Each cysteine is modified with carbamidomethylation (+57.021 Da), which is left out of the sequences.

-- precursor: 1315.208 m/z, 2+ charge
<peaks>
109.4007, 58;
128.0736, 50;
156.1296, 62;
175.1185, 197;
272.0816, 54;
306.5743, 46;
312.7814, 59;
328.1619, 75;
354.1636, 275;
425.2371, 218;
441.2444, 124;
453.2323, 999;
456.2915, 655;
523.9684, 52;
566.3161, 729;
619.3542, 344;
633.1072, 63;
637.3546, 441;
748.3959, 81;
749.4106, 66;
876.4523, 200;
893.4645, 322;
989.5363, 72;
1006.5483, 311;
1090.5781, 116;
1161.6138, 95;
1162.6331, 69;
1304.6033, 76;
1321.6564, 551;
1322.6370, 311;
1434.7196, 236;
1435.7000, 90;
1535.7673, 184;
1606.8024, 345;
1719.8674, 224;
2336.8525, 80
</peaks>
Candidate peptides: {"QLEVLAQQIATLCATLQEYPAIR": "99%"}
Modified residues: only the fixed ones | Elemental formula: C116H193N31O36S | Matched intensity: 84% | Bonds covered: 13 of 22 | From protein: Syntaxin-binding protein 2 (STXBP2, Q15833) | Organism: Homo sapiens | Order not shown by the fragments: Q1-Q8, P20-I22
Fragment annotation:
- b4-NH3, 453.2323
- b5-NH3, 566.3161
- y4, 456.2915
- y11, 1321.6564
- b6-NH3, 637.3546
- y14, 1606.8024
- y5, 619.3542
- b8-NH3, 893.4645
- b9-NH3, 1006.5483
- b3-NH3, 354.1636
- y12, 1434.7196
- y15, 1719.8674
- y7, 876.4523
- y1, 175.1185
- y13, 1535.7673
- internal LAQQ, 441.2444
- y9, 1090.5781
- y10, 1161.6138
- y6, 748.3959
- y11-NH3, 1304.6033
- internal AQQ, 328.1619
- y8, 989.5363

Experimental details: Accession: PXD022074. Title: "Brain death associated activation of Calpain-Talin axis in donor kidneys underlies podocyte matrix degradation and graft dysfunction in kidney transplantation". This one is from Homo sapiens. Sample conditions: run type: fraction series; material: kidney cortex biopsy, pooled; fraction: gel slice 11. Digestion of the proteins employed trypsin. Instrument for these spectra: Q Exactive HF.